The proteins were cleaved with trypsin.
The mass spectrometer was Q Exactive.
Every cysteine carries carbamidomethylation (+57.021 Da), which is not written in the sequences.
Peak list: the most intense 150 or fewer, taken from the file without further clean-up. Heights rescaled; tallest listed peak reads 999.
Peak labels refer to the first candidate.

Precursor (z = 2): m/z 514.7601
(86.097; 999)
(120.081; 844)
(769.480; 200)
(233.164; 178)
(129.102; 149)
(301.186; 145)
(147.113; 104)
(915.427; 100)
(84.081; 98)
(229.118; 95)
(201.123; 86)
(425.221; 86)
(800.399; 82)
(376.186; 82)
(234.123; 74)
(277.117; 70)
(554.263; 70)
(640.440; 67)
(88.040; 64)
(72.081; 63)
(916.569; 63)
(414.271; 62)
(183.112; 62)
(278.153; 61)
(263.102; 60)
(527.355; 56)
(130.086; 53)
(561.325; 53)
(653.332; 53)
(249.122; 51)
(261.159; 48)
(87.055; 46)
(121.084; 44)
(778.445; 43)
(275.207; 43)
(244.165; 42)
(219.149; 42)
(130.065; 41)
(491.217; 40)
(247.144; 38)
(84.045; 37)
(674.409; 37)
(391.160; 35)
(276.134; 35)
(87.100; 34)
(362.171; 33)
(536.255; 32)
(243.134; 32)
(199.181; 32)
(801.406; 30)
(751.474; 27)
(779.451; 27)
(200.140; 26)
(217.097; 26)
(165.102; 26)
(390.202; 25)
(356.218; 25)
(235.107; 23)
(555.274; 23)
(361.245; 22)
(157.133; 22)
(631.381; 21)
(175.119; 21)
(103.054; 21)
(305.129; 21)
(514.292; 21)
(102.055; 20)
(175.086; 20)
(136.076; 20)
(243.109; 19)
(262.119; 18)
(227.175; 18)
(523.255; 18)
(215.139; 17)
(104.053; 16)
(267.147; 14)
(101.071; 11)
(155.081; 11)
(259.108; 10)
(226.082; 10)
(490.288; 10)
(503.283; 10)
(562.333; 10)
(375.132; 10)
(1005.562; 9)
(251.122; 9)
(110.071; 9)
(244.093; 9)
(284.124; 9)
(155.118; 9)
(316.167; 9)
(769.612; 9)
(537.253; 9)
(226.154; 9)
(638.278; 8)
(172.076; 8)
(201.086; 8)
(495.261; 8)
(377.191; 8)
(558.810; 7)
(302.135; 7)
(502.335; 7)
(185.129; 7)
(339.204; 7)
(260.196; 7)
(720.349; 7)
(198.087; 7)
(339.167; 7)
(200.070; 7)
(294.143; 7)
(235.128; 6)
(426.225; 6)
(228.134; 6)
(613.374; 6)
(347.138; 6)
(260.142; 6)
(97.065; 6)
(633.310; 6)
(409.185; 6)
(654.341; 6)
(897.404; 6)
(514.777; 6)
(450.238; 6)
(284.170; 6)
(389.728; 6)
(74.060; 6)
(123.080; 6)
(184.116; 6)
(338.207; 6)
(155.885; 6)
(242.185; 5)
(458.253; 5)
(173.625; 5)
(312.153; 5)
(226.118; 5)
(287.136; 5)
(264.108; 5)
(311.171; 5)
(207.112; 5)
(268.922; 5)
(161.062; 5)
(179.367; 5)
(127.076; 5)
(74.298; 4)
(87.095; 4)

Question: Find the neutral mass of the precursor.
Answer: The value is 1027.506 Da, the product of (m/z − 1.00728) and 2.

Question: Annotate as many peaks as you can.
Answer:
- 147.113: y1 +K
- 278.153: y2 +M
- 425.221: y3 +F
- 554.263: y4 +E
- 653.332: y5 +V
- 800.399: y6 +F
- 915.427: y7 +D
- 229.118: b2 +ID
- 376.186: b3 +F
- 129.102: y1-H2O
- 130.086: y1-NH3
- 260.142: y2-H2O
- 536.255: y4-H2O
- 201.123: a2
- 219.149: int(FV-CO)
- 235.107: int(DF-CO)
- 247.144: int(FV)
- 249.122: int(EF-CO)
- 259.108: int(EF-H2O)
- 263.102: int(DF)
- 277.117: int(EF)
- 362.171: int(DFV)
- 523.255: int(FVEF)
- 72.081: immonium V
- 84.045: immonium E-H2O
- 84.081: immonium K-NH3
- 86.097: immonium L/I
- 88.040: immonium D
- 102.055: immonium E
- 104.053: immonium M
- 120.081: immonium F
- 87.100: immonium L/I 13C
- 121.084: immonium F 13C
- 264.108: int(DF) 13C
- 377.191: b3 13C
- 426.225: y3 13C
- 654.341: y5 13C
- 801.406: y6 13C

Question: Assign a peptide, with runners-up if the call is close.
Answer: IDFVEFMK
Probability correct: 99%

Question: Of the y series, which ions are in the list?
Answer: y1, y2, y3, y4, y5, y6 and y7.

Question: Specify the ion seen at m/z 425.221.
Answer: mz=425.221; ion=y3; description=the last 3 residues (FMK), charge 1+